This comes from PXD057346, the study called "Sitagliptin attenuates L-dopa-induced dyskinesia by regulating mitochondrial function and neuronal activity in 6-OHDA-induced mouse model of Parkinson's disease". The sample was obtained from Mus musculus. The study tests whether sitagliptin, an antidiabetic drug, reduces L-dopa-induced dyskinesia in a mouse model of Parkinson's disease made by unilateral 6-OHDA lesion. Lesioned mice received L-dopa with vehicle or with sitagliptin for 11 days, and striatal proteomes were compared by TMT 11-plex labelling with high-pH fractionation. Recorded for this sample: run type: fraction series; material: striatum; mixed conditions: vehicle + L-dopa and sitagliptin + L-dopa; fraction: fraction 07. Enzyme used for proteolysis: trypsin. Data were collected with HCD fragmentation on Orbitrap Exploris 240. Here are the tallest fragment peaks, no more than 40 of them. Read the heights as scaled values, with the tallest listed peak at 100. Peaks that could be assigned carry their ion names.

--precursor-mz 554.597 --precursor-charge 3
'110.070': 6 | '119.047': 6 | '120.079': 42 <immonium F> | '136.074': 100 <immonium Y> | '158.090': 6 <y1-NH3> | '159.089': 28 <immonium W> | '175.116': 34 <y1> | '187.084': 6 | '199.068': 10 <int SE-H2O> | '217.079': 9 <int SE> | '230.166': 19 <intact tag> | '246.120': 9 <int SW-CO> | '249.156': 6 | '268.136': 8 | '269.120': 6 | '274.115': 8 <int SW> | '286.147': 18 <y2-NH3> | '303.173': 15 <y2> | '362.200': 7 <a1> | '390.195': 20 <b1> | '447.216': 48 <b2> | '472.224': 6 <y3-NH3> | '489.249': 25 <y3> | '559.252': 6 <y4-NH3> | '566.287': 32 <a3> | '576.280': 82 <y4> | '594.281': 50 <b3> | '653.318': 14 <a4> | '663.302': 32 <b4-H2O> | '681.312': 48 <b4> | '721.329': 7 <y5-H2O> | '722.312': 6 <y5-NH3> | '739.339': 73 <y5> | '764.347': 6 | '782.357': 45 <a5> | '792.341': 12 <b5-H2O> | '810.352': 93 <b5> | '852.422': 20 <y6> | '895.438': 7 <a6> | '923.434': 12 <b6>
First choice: [TMT6plex]-C[Carbamidomethyl]GFSELYSWQR - 0.99
Modified residues: a TMT 6/10/11-plex tag on the N-terminus and carbamidomethylation on C1; Molecular formula: C72[13C]4H109N18[15N]O21S; Monoisotopic mass: 1660.7871 Da; Protein's organism: Mus musculus